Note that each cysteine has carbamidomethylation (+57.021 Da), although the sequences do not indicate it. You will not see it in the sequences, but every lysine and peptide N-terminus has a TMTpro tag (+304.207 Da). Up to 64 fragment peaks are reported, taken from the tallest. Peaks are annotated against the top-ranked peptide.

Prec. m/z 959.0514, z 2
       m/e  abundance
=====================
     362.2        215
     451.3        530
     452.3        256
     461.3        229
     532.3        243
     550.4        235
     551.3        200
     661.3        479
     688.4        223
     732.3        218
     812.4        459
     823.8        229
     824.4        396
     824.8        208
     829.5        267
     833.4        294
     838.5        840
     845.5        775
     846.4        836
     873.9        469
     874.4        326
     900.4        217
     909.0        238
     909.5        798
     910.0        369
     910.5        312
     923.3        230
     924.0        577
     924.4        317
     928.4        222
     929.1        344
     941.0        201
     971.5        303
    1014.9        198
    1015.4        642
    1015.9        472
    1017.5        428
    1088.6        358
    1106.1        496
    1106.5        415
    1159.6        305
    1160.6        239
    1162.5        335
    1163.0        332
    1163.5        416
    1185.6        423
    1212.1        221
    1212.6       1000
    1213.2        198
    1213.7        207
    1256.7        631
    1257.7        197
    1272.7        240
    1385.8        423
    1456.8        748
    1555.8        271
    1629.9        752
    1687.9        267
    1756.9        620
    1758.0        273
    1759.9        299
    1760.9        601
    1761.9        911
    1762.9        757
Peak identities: 829.5 [y7+], 900.4 [y8+], 971.5 [y9+], 1185.6 [y11+], 1256.7 [y12+], 1456.8 [y14+], 1555.8 [y15+], 362.2 [b1+], 461.3 [b2+], 661.3 [b4+], 732.3 [b5+], 833.4 [b6+], 1017.5 [b8+], 1088.6 [b9+], 1159.6 [b10+], 1272.7 [b11+], 1629.9 [b14+], 928.4 [b7-H2O+], 532.3 [y4+ or b3+], 1385.8 [y13+ or b12+], 1160.6 [b10+ iso1], 1257.7 [y12+ iso1]
Sequence: GVAEATLAAALLEDLR
Confidence in the match: 0.99
PTMs: only the fixed ones
Molecular formula: C78[13C]7H146N20[15N]2O27
Precursor mass error: -1.1 ppm
Share of listed intensity explained: 30%
Bonds covered: 11 of 15
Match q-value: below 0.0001
Precursor neutral mass: 1916.088 Da

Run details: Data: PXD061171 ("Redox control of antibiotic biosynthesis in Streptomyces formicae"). Sample origin: Streptomyces formicae. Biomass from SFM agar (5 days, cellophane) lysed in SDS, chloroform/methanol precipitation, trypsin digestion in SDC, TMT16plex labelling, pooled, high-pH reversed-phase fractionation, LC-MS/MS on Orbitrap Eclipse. Conditions of this sample: material: whole-cell biomass; medium: SFM agar; time: 5 days growth. Proteins were cut into peptides with trypsin. Instrument used: Orbitrap Eclipse. Fragmentation used: CID. Fragment masses are of low resolution, good to about 0.5 m/z.